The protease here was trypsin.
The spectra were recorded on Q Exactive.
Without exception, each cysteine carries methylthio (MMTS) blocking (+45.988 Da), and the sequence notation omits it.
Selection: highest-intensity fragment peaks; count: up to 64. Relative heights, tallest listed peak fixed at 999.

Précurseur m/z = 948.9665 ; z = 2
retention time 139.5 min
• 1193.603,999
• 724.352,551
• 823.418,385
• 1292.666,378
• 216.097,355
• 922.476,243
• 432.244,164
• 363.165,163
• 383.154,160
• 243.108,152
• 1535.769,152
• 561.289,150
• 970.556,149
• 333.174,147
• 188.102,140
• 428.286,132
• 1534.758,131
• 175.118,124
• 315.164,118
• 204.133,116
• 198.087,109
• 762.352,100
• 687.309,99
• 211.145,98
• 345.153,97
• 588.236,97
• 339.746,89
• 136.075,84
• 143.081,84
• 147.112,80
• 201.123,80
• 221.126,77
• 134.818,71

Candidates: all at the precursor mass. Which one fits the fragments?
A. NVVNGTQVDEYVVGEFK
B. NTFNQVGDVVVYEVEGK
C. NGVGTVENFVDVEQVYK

NTFNQVGDVVVYEVEGK (B). Per candidate, the matched b and y ions number 1 for A, 13 for B and 1 for C.

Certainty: 0.99
Assigned peaks:
- 136.075: imm(Y)
- 147.112: y1+
- 188.102: a2+
- 198.087: b2-H2O+
- 204.133: y2+
- 216.097: b2+
- 243.108: int(NQ)
- 315.164: y3-H2O+
- 333.174: y3+
- 345.153: b3-H2O+
- 363.165: b3+
- 432.244: y4+
- 561.289: y5+
- 588.236: b5-NH3+
- 687.309: b6-NH3+
- 724.352: y6+
- 823.418: y7+
- 922.476: y8+
- 1193.603: y11+
- 1292.666: y12+
- 1534.758: y14+
- 1535.769: y14+ isotope